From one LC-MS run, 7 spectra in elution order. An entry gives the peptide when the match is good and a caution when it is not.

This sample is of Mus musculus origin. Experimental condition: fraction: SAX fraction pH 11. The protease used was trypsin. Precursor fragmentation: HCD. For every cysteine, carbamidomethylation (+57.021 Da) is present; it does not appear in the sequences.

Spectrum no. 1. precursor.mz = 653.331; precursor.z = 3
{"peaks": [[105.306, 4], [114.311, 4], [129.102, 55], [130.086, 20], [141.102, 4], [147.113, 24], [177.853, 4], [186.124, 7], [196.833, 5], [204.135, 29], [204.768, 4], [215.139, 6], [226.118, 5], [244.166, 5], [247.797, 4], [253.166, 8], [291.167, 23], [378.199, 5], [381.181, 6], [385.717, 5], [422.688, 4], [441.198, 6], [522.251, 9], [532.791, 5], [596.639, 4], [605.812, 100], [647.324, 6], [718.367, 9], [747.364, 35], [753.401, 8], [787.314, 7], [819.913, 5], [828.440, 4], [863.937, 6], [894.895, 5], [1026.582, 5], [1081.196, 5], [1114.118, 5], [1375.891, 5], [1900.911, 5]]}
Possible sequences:
* IRAGSREPVEDPQSGSSGK picked at isotope +1 (90%)
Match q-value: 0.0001
Observed mass: 1956.971 Da (M+1 peak)
Annotation:
- 129.10: y1-H2O
- 130.09: y1-NH3
- 147.11: y1
- 186.12: y2-H2O
- 204.14: y2
- 226.12: internal-PQ
- 253.17: b2-NH3
- 291.17: y3
- 378.20: y4
- 385.72: b7 2+
- 441.20: internal-PVED
- 522.25: y6
- 605.81: b11 2+
- 647.32: precursor-NH3 3+
- 718.37: b13 2+
- 747.36: y8
- 753.40: b7-NH3

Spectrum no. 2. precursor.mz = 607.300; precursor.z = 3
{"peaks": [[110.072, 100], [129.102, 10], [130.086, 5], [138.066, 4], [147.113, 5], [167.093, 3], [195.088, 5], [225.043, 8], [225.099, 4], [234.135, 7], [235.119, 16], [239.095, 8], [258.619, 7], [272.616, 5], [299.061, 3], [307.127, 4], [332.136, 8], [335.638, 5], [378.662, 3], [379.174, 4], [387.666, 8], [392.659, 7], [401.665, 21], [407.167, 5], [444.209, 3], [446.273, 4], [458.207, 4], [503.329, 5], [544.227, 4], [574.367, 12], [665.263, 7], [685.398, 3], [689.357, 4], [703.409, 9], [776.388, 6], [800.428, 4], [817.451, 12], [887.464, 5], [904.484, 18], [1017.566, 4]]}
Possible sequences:
* HPDGHSGNLSNEALRSK picked at isotope +1 (99%)
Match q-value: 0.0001
Observed mass: 1818.878 Da (M+1 peak)
Annotation:
- 110.07: imm H
- 129.10: y1-H2O
- 130.09: y1-NH3
- 147.11: y1
- 167.09: internal-GH-CO
- 195.09: internal-GH
- 225.10: internal-HS
- 235.12: b2
- 272.62: b5 2+
- 307.13: b6-H2O 2+
- 332.14: b3-H2O
- 335.64: b7-H2O 2+
- 379.17: a4
- 392.66: b8-H2O 2+
- 401.67: b8 2+
- 407.17: b4
- 444.21: internal-LSNE
- 458.21: b9 2+
- 503.33: y4
- 544.23: b5
- 574.37: y5
- 685.40: y6-H2O
- 703.41: y6
- 800.43: y7-NH3
- 817.45: y7
- 887.46: y8-NH3
- 904.48: y8
- 1017.57: y9

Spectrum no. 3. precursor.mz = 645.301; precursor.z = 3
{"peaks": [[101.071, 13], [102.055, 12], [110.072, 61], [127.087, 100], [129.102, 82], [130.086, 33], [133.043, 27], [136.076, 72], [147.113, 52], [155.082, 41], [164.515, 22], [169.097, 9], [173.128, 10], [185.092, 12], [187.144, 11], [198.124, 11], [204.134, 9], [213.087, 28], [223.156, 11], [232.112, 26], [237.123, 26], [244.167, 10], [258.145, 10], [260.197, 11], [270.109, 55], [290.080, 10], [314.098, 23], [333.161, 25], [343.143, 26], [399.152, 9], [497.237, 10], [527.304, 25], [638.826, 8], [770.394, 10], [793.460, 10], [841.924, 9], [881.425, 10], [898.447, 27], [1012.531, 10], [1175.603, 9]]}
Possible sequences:
* GPDECVTYIQNEHSRK picked at isotope +1 (90%)
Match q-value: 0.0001
Observed mass: 1932.881 Da (M+1 peak)
Annotation:
- 101.07: imm Q
- 102.06: imm E
- 110.07: imm H
- 127.09: a2
- 129.10: y1-H2O
- 130.09: y1-NH3
- 133.04: imm C(cam)
- 136.08: imm Y
- 147.11: y1
- 155.08: b2
- 185.09: internal-PD-CO
- 213.09: internal-PD
- 270.11: b3
- 290.08: internal-EC
- 399.15: b4
- 527.30: y4
- 770.39: y6
- 881.43: y7-NH3
- 898.45: y7

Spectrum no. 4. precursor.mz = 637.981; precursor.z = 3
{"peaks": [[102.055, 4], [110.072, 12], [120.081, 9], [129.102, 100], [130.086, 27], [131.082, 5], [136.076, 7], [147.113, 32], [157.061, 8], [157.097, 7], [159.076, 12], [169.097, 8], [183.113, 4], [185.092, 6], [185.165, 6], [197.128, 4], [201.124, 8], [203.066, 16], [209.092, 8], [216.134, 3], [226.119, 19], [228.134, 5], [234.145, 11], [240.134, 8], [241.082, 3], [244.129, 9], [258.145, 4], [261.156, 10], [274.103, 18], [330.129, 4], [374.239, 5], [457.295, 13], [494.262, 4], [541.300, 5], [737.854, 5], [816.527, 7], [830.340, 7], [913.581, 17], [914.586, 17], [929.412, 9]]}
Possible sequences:
* TGDKPRM(ox)QTYEVDLNK picked at isotope +1 (80%)
Observed mass: 1910.921 Da (M+1 peak)
Annotation:
- 102.06: imm E
- 129.10: y1-H2O
- 130.09: y1-NH3
- 131.08: y2 2+
- 136.08: imm Y
- 147.11: y1
- 159.08: b2
- 244.13: y2-NH3
- 261.16: y2
- 274.10: b3
- 374.24: y3

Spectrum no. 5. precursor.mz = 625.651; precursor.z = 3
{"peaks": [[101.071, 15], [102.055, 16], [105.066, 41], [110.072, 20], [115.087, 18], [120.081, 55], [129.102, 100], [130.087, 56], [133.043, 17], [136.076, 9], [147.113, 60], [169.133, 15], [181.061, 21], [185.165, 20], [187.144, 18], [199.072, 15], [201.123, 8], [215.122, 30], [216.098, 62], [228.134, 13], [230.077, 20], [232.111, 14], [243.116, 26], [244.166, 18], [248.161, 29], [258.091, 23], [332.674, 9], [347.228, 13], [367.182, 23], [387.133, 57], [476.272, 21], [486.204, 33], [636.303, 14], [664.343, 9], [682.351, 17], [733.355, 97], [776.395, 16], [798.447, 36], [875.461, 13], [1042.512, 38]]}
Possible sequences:
* EDVRVTLNDVPCEVTK picked at isotope +1 (90%)
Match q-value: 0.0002
Observed mass: 1873.931 Da (M+1 peak)
Annotation:
- 102.06: a1
- 129.10: y1-H2O
- 130.09: y1-NH3
- 133.04: imm C(cam)
- 147.11: y1
- 248.16: y2
- 347.23: y3
- 367.18: y6 2+
- 387.13: internal-PCE
- 476.27: y4
- 486.20: internal-VPCE
- 636.30: y5
- 682.35: b6-H2O
- 733.36: y6
- 1042.51: b9

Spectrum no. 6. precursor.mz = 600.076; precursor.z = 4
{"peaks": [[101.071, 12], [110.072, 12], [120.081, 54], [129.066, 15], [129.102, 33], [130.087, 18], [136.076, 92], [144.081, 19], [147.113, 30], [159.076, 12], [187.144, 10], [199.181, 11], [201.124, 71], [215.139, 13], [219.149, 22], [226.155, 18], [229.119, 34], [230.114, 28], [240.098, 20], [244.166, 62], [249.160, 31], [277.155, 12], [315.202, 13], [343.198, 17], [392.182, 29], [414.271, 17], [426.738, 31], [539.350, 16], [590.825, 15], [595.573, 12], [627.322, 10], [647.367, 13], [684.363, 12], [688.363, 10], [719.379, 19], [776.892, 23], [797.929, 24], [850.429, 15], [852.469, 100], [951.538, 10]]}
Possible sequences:
* QQELFRQAIRNINPSTANAPK picked at isotope +1 (90%)
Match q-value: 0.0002
Observed mass: 2396.275 Da (M+1 peak)
Annotation:
- 101.07: a1
- 120.08: imm F
- 129.10: y1-H2O
- 130.09: y1-NH3
- 147.11: y1
- 226.16: y2-H2O
- 240.10: b2-NH3
- 244.17: y2
- 315.20: y3
- 595.57: precursor-NH3 4+
- 684.36: b11-NH3 2+
- 688.36: y7

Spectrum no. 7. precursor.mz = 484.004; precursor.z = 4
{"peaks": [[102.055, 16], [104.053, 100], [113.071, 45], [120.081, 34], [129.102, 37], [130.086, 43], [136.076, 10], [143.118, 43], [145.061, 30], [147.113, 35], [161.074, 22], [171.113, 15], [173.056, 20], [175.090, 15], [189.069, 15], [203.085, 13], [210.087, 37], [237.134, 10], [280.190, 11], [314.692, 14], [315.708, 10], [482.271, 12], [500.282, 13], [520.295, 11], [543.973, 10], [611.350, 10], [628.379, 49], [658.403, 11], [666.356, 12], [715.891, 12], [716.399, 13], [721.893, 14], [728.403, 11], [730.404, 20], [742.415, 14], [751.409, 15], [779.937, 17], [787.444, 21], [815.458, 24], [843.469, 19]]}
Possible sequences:
* N(deam)GMAVARFLETNPRVEK (90%)
Observed mass: 1931.987 Da
Annotation:
- 102.06: imm E
- 104.05: imm M
- 120.08: imm F
- 129.10: y1-H2O
- 130.09: y1-NH3
- 143.12: internal-AV-CO
- 145.06: a2
- 147.11: y1
- 161.07: internal-GM-CO
- 171.11: internal-AV
- 173.06: b2
- 175.09: internal-MA-CO
- 189.07: internal-GM
- 203.09: internal-MA
- 314.69: y5 2+
- 482.27: internal-PRVE
- 520.30: y13 3+
- 543.97: y14 3+
- 611.35: y5-NH3
- 628.38: y5
- 721.89: y12-NH3 2+
- 730.40: y12 2+
- 742.42: y6
- 779.94: y13 2+
- 815.46: y14 2+
- 843.47: y7